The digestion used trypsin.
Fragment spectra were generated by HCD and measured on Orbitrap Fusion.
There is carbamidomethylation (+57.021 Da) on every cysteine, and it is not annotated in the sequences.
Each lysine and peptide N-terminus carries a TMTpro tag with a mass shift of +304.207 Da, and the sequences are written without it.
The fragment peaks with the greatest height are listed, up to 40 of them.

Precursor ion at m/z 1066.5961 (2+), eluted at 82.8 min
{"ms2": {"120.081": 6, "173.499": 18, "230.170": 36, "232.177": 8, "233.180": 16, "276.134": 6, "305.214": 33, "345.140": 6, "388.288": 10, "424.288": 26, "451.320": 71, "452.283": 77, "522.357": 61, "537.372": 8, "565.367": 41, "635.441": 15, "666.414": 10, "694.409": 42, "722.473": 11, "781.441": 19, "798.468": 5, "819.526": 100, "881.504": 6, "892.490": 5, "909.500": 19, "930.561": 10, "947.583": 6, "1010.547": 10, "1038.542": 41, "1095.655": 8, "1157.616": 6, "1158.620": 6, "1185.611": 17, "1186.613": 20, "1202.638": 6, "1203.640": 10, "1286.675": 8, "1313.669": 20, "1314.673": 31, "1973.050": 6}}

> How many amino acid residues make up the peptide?
13 residues long.

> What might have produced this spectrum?
FLESQEFQPSIAK (very strong, 99%)

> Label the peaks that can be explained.
819.526 → y5+
452.283 → b1+
451.320 → y1+
522.357 → y2+
694.409 → b3+
565.367 → b2+
1038.542 → b6+
305.214 → intact tag
1314.673 → b8+ 13C
424.288 → a1+
1186.613 → b7+ 13C
1313.669 → b8+
781.441 → b4+
909.500 → b5+
1185.611 → b7+
635.441 → y3+
722.473 → y4+
930.561 → y6-NH3+
666.414 → a3+
1010.547 → a6+
537.372 → a2+
881.504 → a5+
1158.620 → a7+ 13C
1157.616 → a7+
120.081 → immonium F
276.134 → int(FQ)
345.140 → int(ESQ)
947.583 → y6+

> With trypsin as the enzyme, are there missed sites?
Missed sites: 0.

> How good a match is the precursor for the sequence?
The calculated m/z is 1066.5978, so the error is -1.6 ppm.